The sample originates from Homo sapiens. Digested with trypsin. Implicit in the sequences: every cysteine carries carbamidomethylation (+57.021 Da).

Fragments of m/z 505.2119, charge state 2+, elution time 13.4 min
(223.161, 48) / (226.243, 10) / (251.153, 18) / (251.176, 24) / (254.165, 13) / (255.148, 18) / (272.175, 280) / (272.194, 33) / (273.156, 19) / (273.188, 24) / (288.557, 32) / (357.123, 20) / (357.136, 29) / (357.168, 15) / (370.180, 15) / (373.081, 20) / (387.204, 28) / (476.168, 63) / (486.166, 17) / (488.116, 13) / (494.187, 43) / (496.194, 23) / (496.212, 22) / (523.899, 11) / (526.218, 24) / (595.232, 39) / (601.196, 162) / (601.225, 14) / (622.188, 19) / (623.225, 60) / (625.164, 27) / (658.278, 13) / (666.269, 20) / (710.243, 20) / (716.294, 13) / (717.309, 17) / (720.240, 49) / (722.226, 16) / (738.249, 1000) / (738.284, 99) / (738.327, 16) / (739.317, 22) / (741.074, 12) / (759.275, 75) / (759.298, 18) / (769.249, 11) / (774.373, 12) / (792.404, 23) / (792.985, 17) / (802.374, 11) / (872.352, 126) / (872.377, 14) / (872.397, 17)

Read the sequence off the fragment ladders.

Given a precursor m/z of 505.2119 and a charge of 2+, the neutral mass equals 1008.409 Da.

From the C-terminus, the y series, with water plus one proton (19.018) as its origin:
y2 272.175: +253.157 = a gap that may be P + R (this step gives no order)
y3 387.204: +115.029 = D
y 759.275: +372.071 = a gap of unknown composition
y 872.352: +113.077 = L/I
Between the last y ion and the whole peptide (MH+): 137.06 = H

b ladder, starting at 1.007 for a proton, read from the N-terminus:
b2 251.153: +250.146 = a gap that may be H + L/I (this step gives no order)
b3 494.187: +243.034 = Y(+79.97)
b4 623.225: +129.038 = E
b5 738.249: +115.024 = D
The whole peptide (MH+ - H2O) lies 253.16 above the last b ion, matching a gap that may be P + R (this step gives no order)

These steps get as far as HLY(ph)ED[253.157 Da], leaving the gaps open. Any L could be I.

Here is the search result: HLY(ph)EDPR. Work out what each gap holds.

Gap 253.157 -> PR (253.154)
Whole peptide: calculated 1008.407 Da, measured 1008.409.

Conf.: confident, 99%
Matched peaks: 272.175 [y2 +PR] | 387.204 [y3 +D] | 759.275 [y5 +Y(ph)E] | 872.352 [y6 +L] | 251.153 [b2 +HL] | 494.187 [b3 +Y(ph)] | 623.225 [b4 +E] | 738.249 [b5 +D] | 254.165 [y2-H2O] | 255.148 [y2-NH3] | 370.180 [y3-NH3] | 476.168 [b3-H2O] | 720.240 [b5-H2O] | 223.161 [a2] | 595.232 [a4] | 496.212 [parent-H2O^2] | 357.123 [internal LY(ph)] | 373.081 [internal Y(ph)E] | 486.166 [internal LY(ph)E] | 601.196 [internal LY(ph)ED]